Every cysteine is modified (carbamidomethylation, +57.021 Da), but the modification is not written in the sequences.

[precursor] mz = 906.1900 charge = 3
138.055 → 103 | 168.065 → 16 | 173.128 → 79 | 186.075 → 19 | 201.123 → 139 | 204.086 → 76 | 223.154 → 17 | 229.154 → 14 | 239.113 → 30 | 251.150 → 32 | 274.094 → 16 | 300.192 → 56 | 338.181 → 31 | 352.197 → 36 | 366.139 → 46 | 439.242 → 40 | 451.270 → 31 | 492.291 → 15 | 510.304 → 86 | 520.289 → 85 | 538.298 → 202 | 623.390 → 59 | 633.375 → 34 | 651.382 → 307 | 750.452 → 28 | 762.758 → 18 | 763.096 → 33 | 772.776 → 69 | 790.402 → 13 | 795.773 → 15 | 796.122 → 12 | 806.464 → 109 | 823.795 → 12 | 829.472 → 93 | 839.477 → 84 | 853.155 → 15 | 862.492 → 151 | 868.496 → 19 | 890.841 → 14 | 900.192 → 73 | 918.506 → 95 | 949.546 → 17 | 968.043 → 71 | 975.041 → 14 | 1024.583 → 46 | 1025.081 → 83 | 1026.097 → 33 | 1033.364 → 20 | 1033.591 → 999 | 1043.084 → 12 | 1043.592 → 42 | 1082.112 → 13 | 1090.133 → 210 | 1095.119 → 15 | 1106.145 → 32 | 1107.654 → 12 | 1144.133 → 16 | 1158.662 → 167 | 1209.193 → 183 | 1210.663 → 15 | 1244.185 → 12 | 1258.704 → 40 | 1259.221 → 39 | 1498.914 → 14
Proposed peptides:
#1 SLVTHIPAGARDIQIVERKKSADVL: probable
Chemical formula: C119H206N36O36
Precursor mass error: +3.2 ppm
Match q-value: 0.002
Source protein: ADAMTS-like protein 2 (Adamtsl2, Q7TSK7)
Species: Mus musculus
Stretches of unproven order: S1-L2, P7-A8, G9-L25
Matched peaks:
138.055 → 103 <unknown> | 168.065 → 16 <unknown> | 173.128 → 79 <a2> | 186.075 → 19 <unknown> | 201.123 → 139 <b2> | 204.086 → 76 <unknown> | 223.154 → 17 <internal-HI-CO> | 229.154 → 14 <unknown> | 239.113 → 30 <internal-TH> | 251.150 → 32 <internal-HI> | 274.094 → 16 <unknown> | 300.192 → 56 <b3> | 338.181 → 31 <internal-VTH> | 352.197 → 36 <internal-THI> | 366.139 → 46 <unknown> | 439.242 → 40 <unknown> | 451.270 → 31 <internal-LVTH> | 492.291 → 15 <unknown> | 510.304 → 86 <a5> | 520.289 → 85 <b5-H2O> | 538.298 → 202 <b5> | 623.390 → 59 <a6> | 633.375 → 34 <b6-H2O> | 651.382 → 307 <b6> | 750.452 → 28 <unknown> | 762.758 → 18 <unknown> | 763.096 → 33 <unknown> | 772.776 → 69 <unknown> | 790.402 → 13 <unknown> | 795.773 → 15 <unknown> | 796.122 → 12 <unknown> | 806.464 → 109 <y22 3+> | 823.795 → 12 <unknown> | 829.472 → 93 <unknown> | 839.477 → 84 <y23 3+> | 853.155 → 15 <unknown> | 862.492 → 151 <unknown> | 868.496 → 19 <unknown> | 890.841 → 14 <unknown> | 900.192 → 73 <prec-H2O 3+> | 918.506 → 95 <unknown> | 949.546 → 17 <y17 2+> | 968.043 → 71 <unknown> | 975.041 → 14 <unknown> | 1024.583 → 46 <y19-H2O 2+> | 1025.081 → 83 <y19-NH3 2+> | 1026.097 → 33 <unknown> | 1033.364 → 20 <unknown> | 1033.591 → 999 <y19 2+> | 1043.084 → 12 <unknown> | 1043.592 → 42 <unknown> | 1082.112 → 13 <unknown> | 1090.133 → 210 <y20 2+> | 1095.119 → 15 <unknown> | 1106.145 → 32 <unknown> | 1107.654 → 12 <unknown> | 1144.133 → 16 <unknown> | 1158.662 → 167 <y21 2+> | 1209.193 → 183 <y22 2+> | 1210.663 → 15 <unknown> | 1244.185 → 12 <unknown> | 1258.704 → 40 <unknown> | 1259.221 → 39 <unknown> | 1498.914 → 14 <unknown>

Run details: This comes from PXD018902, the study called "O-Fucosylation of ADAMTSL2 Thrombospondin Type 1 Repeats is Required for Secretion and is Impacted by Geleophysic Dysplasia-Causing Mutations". This sample is of Mus musculus origin. The study maps glycan modifications on the thrombospondin type 1 repeats of ADAMTSL2, including O-fucosylation, glucose-fucose elongation, C-mannosylation and N-glycosylation. Recombinant mouse ADAMTSL2 (wild type or the geleophysic dysplasia mutant S641L) was expressed in HEK293T cells, purified and digested with trypsin or chymotrypsin for glycopeptide mass spectrometry. Experimental condition: strain: HEK293T (expression host); material: purified recombinant ADAMTSL2-Myc-6xHis protein. Protease for the digest: chymotrypsin. Spectra were acquired by HCD fragmentation; the instrument was Q Exactive.